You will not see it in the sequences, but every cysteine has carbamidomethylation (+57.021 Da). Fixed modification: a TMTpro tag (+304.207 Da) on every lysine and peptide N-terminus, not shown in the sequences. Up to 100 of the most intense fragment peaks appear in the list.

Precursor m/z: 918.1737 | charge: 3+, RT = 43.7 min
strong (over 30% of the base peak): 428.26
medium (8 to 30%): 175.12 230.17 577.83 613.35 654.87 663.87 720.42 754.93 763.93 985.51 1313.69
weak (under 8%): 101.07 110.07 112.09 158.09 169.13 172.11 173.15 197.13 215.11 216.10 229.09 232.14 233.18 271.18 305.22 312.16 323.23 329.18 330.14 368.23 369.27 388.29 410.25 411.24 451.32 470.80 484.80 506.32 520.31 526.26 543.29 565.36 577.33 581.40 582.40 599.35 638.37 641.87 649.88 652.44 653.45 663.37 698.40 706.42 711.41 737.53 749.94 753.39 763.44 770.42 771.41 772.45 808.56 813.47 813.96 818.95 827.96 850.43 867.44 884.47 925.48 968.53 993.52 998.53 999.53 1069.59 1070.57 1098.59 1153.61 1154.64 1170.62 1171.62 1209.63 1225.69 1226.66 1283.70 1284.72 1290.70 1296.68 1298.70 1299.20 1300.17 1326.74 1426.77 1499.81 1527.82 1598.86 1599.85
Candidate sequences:
1) KACADATLSQITNNIDPVGR: 0.99
Mods: only the fixed ones; Elemental formula: C104[13C]14H200N30[15N]4O38S; Calculated mass: 2751.4835 Da; Explained intensity: 71%; Bonds covered: 16 of 19; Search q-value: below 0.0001; Protein match: Guanine nucleotide-binding protein G(I)/G(S)/G(T) subunit beta-1 (Gnb1, P62874); Position in protein: 23-42; Measured neutral mass: 2751.499 Da; Stretches of unproven order: T12-N13, N14-I15, P17-V18
Fragment ions: 101.07 -> imm. Q | 112.09 -> imm. R-NH3 | 158.09 -> y1-NH3 | 169.13 -> internal-PV-CO | 175.12 -> y1 | 197.13 -> internal-PV | 215.11 -> y2-NH3 | 216.10 -> internal-SQ | 229.09 -> internal-NN | 232.14 -> y2 | 305.22 -> tag ion | 312.16 -> internal-DPV | 329.18 -> internal-LSQ | 330.14 -> internal-TNN | 369.27 -> b1²⁺ | 410.25 -> y4-H2O | 411.24 -> y4-NH3 | 428.26 -> y4 | 484.80 -> b3²⁺ | 520.31 -> b4²⁺ | 526.26 -> y5-NH3 | 543.29 -> y5 | 577.83 -> b5²⁺ | 613.35 -> b6²⁺ | 638.37 -> y6-H2O | 654.87 -> b7-H2O²⁺ | 663.87 -> b7²⁺ | 711.41 -> b8-H2O²⁺ | 720.42 -> b8²⁺ | 753.39 -> y7-NH3 | 754.93 -> b9-H2O²⁺ | 763.93 -> b9²⁺ | 770.42 -> y7 | 808.56 -> b2 | 818.95 -> b10-H2O²⁺ | 827.96 -> b10²⁺ | 867.44 -> y8-NH3 | 985.51 -> y9 | 1098.59 -> y10 | 1209.63 -> y11-NH3 | 1225.69 -> b6 | 1226.66 -> y11 | 1313.69 -> y12 | 1326.74 -> b7 | 1426.77 -> y13 | 1527.82 -> y14 | 1598.86 -> y15 | 1599.85 -> y15 isotope

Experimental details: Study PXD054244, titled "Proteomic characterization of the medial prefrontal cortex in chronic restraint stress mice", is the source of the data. Sample: Mus musculus. Conditions of this sample: material: medial prefrontal cortex. The digest was prepared with trypsin. Data were collected on Orbitrap Fusion Lumos.